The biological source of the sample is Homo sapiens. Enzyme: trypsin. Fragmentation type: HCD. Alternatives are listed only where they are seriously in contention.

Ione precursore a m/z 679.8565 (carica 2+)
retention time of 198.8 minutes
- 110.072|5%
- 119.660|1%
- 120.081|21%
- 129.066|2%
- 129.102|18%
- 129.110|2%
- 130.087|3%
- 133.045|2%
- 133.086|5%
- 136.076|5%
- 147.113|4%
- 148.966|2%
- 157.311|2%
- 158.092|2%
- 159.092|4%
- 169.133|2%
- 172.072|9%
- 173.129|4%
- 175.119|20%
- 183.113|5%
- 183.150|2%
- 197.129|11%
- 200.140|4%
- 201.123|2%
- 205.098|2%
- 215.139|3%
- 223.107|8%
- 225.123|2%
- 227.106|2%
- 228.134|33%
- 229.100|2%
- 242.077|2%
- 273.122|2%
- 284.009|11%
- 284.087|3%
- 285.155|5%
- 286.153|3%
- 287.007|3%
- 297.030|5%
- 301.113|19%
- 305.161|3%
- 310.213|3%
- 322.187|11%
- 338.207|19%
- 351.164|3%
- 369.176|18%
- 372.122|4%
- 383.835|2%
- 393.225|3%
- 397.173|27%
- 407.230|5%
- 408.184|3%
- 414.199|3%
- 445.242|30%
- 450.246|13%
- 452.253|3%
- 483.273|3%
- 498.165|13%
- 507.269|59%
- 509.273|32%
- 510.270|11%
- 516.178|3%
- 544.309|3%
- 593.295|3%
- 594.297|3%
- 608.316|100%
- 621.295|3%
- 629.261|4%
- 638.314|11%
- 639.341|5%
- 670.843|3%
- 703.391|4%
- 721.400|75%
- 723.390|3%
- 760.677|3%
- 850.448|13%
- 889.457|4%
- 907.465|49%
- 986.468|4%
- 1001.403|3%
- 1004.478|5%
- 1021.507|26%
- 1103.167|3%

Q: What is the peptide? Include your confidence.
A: (pyro)-QILNGELTGGAFR [0.99]

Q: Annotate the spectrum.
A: 120.08 immonium F | 129.07 internal GA | 158.09 y(1)-NH3 | 172.07 internal NG | 175.12 y(1) | 197.13 a(2) | 200.14 internal LN-CO | 215.14 internal LT | 225.12 b(2) | 228.13 internal LN | 285.16 internal LNG | 301.11 internal NGE | 305.16 y(2)-NH3 | 310.21 a(3) | 322.19 y(2) | 338.21 b(3) | 393.23 y(3) | 414.20 internal LNGE | 450.25 y(4) | 452.25 b(4) | 507.27 y(5) | 509.27 b(5) | 608.32 y(6) | 621.30 b(6)-NH3 | 638.31 b(6) | 703.39 y(7)-H2O | 721.40 y(7) | 850.45 y(8) | 889.46 y(9)-H2O | 907.47 y(9) | 1004.48 y(10)-NH3 | 1021.51 y(10)

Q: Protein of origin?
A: Oxysterol-binding protein-related protein 6 (OSBPL6, Q9BZF3), residues 540 to 552.